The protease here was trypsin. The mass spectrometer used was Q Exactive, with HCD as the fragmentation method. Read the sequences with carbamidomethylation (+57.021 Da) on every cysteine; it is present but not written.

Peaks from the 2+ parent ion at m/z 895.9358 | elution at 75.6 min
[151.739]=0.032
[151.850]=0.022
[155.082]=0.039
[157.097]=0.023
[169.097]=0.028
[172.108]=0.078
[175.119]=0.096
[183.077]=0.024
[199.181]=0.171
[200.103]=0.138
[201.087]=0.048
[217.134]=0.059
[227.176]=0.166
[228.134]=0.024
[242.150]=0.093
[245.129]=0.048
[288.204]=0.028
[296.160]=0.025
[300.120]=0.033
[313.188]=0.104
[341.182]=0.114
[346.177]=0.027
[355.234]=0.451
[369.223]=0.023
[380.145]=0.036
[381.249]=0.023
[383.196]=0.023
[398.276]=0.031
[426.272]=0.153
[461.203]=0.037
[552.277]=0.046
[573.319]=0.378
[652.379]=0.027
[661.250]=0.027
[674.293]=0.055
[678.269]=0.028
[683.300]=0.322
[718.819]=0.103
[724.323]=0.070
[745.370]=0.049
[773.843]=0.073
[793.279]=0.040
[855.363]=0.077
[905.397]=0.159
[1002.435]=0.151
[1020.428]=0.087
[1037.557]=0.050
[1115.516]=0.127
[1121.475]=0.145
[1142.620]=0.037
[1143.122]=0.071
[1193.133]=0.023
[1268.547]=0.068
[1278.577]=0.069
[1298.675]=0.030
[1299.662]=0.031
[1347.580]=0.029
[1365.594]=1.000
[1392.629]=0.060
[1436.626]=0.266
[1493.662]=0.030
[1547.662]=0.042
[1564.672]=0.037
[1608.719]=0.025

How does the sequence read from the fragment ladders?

The precursor ion (m/z 895.9358, charge 2+) has a neutral mass of 1789.857 Da.

y series from the C-terminal end, starting value H2O + H+ (19.018):
y1 175.119: +156.101 = R
y2 288.204: +113.085 = L/I
y? 573.319: +285.115 = a stretch that the mass alone does not identify
y? 745.370: +172.051 = a gap, perhaps D + G
y? 905.397: +160.027 = C(+57.02)
y? 1020.428: +115.031 = D
y? 1121.475: +101.047 = T
y? 1268.547: +147.072 = F
y? 1365.594: +97.047 = P
y? 1436.626: +71.032 = A
Spacing between the final y ion and MH+: 354.24 = a stretch that the mass alone does not identify

Take a proton (1.007) as the start and read the b series from the N-terminus:
b2 227.176: +226.169 = maybe L/I + L/I
b3 355.234: +128.058 = Q
b4 426.272: +71.038 = A

These singly charged ions give only part of the sequence: [226.169 Da]QAPFTDC[172.051 Da][285.115 Da]LR. L is written for L/I.

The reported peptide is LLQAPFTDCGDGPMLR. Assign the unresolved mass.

LL accounts for the 226.169 gap (calc. 226.168).
GD accounts for the 172.051 gap (calc. 172.048).
GPM accounts for the 285.115 gap (calc. 285.115).
Peptide mass: 1789.849 Da (calculated).

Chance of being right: 0.99
Explained peaks: [(1365.594, "y12"), (355.234, "b3"), (573.319, "y5"), (683.300, "y12++"), (1436.626, "y13"), (199.181, "a2"), (227.176, "b2"), (905.397, "y8"), (426.272, "b4"), (1121.475, "y10"), (200.103, "internal QA"), (313.188, "internal LQA"), (718.819, "y13++"), (175.119, "y1"), (242.150, "internal LQ"), (1020.428, "y9"), (172.108, "internal QA-CO"), (773.843, "y14-H2O++"), (1268.547, "y11"), (217.134, "internal PF-CO"), (674.293, "y12-H2O++"), (745.370, "y7"), (245.129, "internal PF"), (1547.662, "y14-NH3"), (155.082, "internal GP"), (461.203, "internal PFTD"), (398.276, "a4"), (1347.580, "y12-H2O"), (169.097, "internal AP"), (288.204, "y2"), (652.379, "b6-H2O"), (346.177, "internal PFT")]